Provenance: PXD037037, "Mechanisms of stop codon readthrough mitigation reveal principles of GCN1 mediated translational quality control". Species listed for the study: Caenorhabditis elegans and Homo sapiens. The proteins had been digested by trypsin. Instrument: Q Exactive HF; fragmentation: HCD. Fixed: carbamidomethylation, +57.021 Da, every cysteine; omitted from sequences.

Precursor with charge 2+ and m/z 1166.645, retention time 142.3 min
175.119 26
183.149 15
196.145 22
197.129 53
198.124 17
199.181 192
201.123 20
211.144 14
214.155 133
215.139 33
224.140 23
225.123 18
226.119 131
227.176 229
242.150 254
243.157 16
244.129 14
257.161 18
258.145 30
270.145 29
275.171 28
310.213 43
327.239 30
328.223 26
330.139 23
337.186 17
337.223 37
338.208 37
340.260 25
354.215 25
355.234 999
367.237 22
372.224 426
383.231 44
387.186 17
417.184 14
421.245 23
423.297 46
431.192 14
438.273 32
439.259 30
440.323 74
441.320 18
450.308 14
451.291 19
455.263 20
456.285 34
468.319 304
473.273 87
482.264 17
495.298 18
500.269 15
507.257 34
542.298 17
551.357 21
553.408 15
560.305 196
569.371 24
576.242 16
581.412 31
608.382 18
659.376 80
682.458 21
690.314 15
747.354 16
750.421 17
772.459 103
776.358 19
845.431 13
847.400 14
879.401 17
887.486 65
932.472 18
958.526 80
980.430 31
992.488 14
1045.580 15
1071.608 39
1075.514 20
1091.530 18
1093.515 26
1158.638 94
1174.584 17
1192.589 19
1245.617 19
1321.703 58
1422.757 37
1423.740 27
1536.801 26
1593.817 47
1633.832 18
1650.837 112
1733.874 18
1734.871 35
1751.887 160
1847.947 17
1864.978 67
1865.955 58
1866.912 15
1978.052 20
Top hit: LIQIITGGNTYSLADLVSTPQK
Confidence: 99%
Next best: none in contention
Modified residues: none
Elemental formula: C104H174N26O34
Calculated mass: 2331.2686 Da
Matched intensity: 81%
From protein: CUB_2 domain-containing protein (C34H4.2, O45143)
Location: 59-80
Precursor neutral mass: 2331.275 Da
Stretches of unproven order: Q21-K22
Assigned peaks:
197.129,int(IT-H2O)
198.124,int(PQ-CO)
199.181,a2
201.123,int(SL)
214.155,int(IQ-CO)
215.139,int(IT)
226.119,int(PQ)
227.176,b2
242.150,int(IQ)
257.161,y2-H2O
258.145,y2-NH3
275.171,y2
310.213,int(IIT-H2O)
327.239,a3
328.223,int(IIT)
330.139,int(TGGN)
337.223,b3-H2O
338.208,b3-NH3
354.215,y3-H2O
355.234,b3
372.224,y3
387.186,int(SLAD)
440.323,a4
450.308,b4-H2O
451.291,b4-NH3
455.263,y4-H2O
456.285,int(QIIT)
468.319,b4
473.273,y4
542.298,y5-H2O
560.305,y5
659.376,y6
682.458,b6
772.459,y7
887.486,y8
958.526,y9
1071.608,y10
1158.638,y11
1321.703,y12
1422.757,y13
1536.801,y14
1593.817,y15
1650.837,y16
1733.874,y17-H2O
1734.871,y17-NH3
1751.887,y17
1847.947,y18-NH3
1864.978,y18
1978.052,y19